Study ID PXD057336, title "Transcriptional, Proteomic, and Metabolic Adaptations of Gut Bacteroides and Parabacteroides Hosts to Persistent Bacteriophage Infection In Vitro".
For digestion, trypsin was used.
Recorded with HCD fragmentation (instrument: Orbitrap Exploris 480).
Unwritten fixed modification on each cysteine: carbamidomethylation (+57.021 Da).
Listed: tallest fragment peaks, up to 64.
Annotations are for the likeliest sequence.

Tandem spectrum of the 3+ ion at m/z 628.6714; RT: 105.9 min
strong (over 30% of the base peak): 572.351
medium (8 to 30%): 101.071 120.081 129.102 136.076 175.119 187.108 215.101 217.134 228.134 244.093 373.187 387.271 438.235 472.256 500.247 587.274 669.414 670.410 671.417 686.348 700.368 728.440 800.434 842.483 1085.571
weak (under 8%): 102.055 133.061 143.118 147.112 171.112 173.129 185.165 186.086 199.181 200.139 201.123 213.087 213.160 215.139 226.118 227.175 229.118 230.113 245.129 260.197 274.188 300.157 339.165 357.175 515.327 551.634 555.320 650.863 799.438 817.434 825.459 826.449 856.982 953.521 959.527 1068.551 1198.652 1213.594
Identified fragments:
572.351 → y5
728.440 → y7
686.348 → b6
373.187 → internal PFQ
671.417 → y6
842.483 → y8
175.119 → y1
472.256 → internal PFQV
587.274 → b5
101.071 → Q immonium
215.101 → b2
387.271 → y3
700.368 → internal PFQVLD
1085.571 → y10
120.081 → F immonium
228.134 → internal QV
244.093 → internal DQ
187.108 → a2
217.134 → internal PF-CO
953.521 → y9-NH3
825.459 → y8-NH3
274.188 → y2
245.129 → internal PF
185.165 → internal VL-CO
1198.652 → y11
201.123 → internal LD-CO
515.327 → y4
229.118 → internal LD
213.160 → internal VL
799.438 → b7
357.175 → internal LDQ
213.087 → internal DP
200.139 → internal QV-CO
555.320 → y5-NH3
186.086 → internal GQ
1068.551 → y10-NH3
826.449 → y15-H2O^2
1213.594 → b11
Match: VDPFQVLDQNGVGQLVR [near certain, 99%]
Elemental formula: C83H134N24O26
Mass error: +1.2 ppm
Explained intensity: 72%
Cleavages seen: 12 of 16
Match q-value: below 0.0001
Precursor neutral mass: 1882.992 Da
Order not fixed by the main ion series: V1-D2, P3-Q5, D8-Q9